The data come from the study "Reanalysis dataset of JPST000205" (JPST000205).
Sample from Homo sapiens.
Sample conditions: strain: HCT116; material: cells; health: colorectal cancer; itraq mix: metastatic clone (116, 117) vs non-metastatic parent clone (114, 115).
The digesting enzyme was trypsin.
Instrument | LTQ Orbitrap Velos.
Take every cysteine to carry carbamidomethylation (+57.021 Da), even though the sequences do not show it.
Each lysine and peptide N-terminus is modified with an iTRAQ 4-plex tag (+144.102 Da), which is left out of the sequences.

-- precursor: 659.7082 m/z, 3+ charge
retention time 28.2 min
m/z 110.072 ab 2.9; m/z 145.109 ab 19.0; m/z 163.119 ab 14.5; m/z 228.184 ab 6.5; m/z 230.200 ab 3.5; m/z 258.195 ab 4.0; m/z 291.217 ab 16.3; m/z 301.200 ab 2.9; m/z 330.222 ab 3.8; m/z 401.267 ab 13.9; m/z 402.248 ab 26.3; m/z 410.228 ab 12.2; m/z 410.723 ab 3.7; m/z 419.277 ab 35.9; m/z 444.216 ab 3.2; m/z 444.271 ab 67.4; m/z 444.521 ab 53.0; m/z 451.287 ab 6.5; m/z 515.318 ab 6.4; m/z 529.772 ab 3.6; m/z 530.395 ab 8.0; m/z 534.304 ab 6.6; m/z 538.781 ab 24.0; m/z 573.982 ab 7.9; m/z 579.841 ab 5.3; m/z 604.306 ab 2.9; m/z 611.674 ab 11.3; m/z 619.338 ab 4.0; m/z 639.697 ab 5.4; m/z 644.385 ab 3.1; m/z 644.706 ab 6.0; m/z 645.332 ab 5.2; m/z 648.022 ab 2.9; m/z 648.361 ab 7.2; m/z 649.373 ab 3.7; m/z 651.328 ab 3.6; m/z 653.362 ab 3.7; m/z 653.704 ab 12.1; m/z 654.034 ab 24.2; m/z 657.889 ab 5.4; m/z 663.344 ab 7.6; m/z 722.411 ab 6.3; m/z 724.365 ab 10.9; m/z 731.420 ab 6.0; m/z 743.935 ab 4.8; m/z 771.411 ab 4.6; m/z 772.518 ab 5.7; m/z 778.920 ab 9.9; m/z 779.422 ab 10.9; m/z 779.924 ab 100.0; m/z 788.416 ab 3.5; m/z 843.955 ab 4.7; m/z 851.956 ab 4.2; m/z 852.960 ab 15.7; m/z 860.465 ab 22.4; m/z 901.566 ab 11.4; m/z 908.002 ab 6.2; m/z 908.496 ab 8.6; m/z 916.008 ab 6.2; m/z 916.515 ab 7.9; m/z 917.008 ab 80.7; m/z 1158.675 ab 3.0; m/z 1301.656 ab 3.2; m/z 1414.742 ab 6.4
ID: IKELEQEREDQK
Assignment confidence: almost certain, 99%
Alternative assignments: none
Modifications: only the fixed ones
Calculated monoisotopic mass: 1976.0904 Da
Share of listed intensity explained: 55%
Bond coverage: 11 of 11
Protein match: Survival of motor neuron-related-splicing factor 30 (SMNDC1, O75940)
Species: Homo sapiens
Precursor neutral mass: 1976.103 Da
Stretches of unproven order: none
Fragment assignments:
m/z 110.072 ab 2.9 ann unknown; m/z 145.109 ab 19.0 ann cleaved tag; m/z 163.119 ab 14.5 ann unknown; m/z 228.184 ab 6.5 ann unknown; m/z 230.200 ab 3.5 ann a1; m/z 258.195 ab 4.0 ann b1; m/z 291.217 ab 16.3 ann y1; m/z 301.200 ab 2.9 ann unknown; m/z 330.222 ab 3.8 ann b3++; m/z 401.267 ab 13.9 ann y2-H2O; m/z 402.248 ab 26.3 ann y2-NH3; m/z 410.228 ab 12.2 ann y5++; m/z 410.723 ab 3.7 ann unknown; m/z 419.277 ab 35.9 ann y2; m/z 444.216 ab 3.2 ann unknown; m/z 444.271 ab 67.4 ann unknown; m/z 444.521 ab 53.0 ann unknown; m/z 451.287 ab 6.5 ann b5++; m/z 515.318 ab 6.4 ann b6++; m/z 529.772 ab 3.6 ann y7-H2O++; m/z 530.395 ab 8.0 ann b2; m/z 534.304 ab 6.6 ann y3; m/z 538.781 ab 24.0 ann y7++; m/z 573.982 ab 7.9 ann y11+++; m/z 579.841 ab 5.3 ann b7++; m/z 604.306 ab 2.9 ann unknown; m/z 611.674 ab 11.3 ann unknown; m/z 619.338 ab 4.0 ann unknown; m/z 639.697 ab 5.4 ann unknown; m/z 644.385 ab 3.1 ann unknown; m/z 644.706 ab 6.0 ann unknown; m/z 645.332 ab 5.2 ann y4-H2O; m/z 648.022 ab 2.9 ann unknown; m/z 648.361 ab 7.2 ann unknown; m/z 649.373 ab 3.7 ann b8-NH3++; m/z 651.328 ab 3.6 ann y9-NH3++; m/z 653.362 ab 3.7 ann unknown; m/z 653.704 ab 12.1 ann parent-H2O+++; m/z 654.034 ab 24.2 ann parent-NH3+++; m/z 657.889 ab 5.4 ann b8++; m/z 663.344 ab 7.6 ann y4; m/z 722.411 ab 6.3 ann b9++; m/z 724.365 ab 10.9 ann y10++; m/z 731.420 ab 6.0 ann unknown; m/z 743.935 ab 4.8 ann unknown; m/z 771.411 ab 4.6 ann b10-NH3++; m/z 772.518 ab 5.7 ann b4; m/z 778.920 ab 9.9 ann unknown; m/z 779.422 ab 10.9 ann unknown; m/z 779.924 ab 100.0 ann b10++; m/z 788.416 ab 3.5 ann unknown; m/z 843.955 ab 4.7 ann b11++; m/z 851.956 ab 4.2 ann y11-NH3++; m/z 852.960 ab 15.7 ann unknown; m/z 860.465 ab 22.4 ann y11++; m/z 901.566 ab 11.4 ann b5; m/z 908.002 ab 6.2 ann unknown; m/z 908.496 ab 8.6 ann unknown; m/z 916.008 ab 6.2 ann unknown; m/z 916.515 ab 7.9 ann unknown; m/z 917.008 ab 80.7 ann unknown; m/z 1158.675 ab 3.0 ann b7; m/z 1301.656 ab 3.2 ann y9-NH3; m/z 1414.742 ab 6.4 ann unknown